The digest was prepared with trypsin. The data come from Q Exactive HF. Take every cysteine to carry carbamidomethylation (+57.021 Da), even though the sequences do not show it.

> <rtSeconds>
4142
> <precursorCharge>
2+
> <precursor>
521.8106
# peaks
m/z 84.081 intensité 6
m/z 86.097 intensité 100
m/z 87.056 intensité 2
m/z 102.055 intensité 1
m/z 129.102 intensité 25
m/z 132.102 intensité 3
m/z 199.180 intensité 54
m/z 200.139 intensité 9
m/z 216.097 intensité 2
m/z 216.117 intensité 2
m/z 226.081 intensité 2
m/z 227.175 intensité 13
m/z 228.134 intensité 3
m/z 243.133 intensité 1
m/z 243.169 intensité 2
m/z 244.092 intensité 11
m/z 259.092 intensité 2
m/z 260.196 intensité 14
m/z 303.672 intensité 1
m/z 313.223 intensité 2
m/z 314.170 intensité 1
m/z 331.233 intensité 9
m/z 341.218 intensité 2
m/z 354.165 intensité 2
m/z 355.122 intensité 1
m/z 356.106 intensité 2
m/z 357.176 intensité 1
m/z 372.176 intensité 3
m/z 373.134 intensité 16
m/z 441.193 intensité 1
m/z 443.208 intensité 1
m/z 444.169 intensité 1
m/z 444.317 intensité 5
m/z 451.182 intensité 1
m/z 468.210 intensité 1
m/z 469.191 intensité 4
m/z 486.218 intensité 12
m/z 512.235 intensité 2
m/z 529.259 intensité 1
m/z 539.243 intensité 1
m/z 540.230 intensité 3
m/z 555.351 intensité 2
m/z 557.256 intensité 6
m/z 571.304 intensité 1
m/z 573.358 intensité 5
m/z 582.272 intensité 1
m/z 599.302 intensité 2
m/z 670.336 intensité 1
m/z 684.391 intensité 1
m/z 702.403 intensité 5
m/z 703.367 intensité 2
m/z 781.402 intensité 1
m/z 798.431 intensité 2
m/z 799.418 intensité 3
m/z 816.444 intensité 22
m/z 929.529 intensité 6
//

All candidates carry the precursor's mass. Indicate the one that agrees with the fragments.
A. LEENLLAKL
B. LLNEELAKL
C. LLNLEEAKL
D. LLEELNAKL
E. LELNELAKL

Best fit: B
How many b and y ions match? 9 for A, 11 for B, 8 for C, 6 for D and 8 for E.

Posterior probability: 0.99
Fragment assignments: 84.081 [K-NH3 immonium] | 86.097 [L/I immonium] | 87.056 [N immonium] | 102.055 [E immonium] | 132.102 [y1] | 199.180 [a2] | 200.139 [int AK] | 216.097 [int NE-CO] | 226.081 [int NE-H2O] | 227.175 [b2] | 228.134 [int LN] | 243.133 [int EL] | 243.169 [y2-NH3] | 244.092 [int NE] | 259.092 [int EE] | 260.196 [y2] | 313.223 [a3] | 314.170 [int ELA] | 331.233 [y3] | 341.218 [b3] | 354.165 [int EEL-H2O] | 355.122 [int NEE-H2O] | 357.176 [int LNE] | 372.176 [int EEL] | 373.134 [int NEE] | 444.317 [y4] | 486.218 [int LNEE] | 555.351 [y5-H2O] | 571.304 [a5] | 573.358 [y5] | 582.272 [b5-NH3] | 599.302 [b5] | 684.391 [y6-H2O] | 702.403 [y6] | 798.431 [y7-H2O] | 799.418 [y7-NH3] | 816.444 [y7] | 929.529 [y8]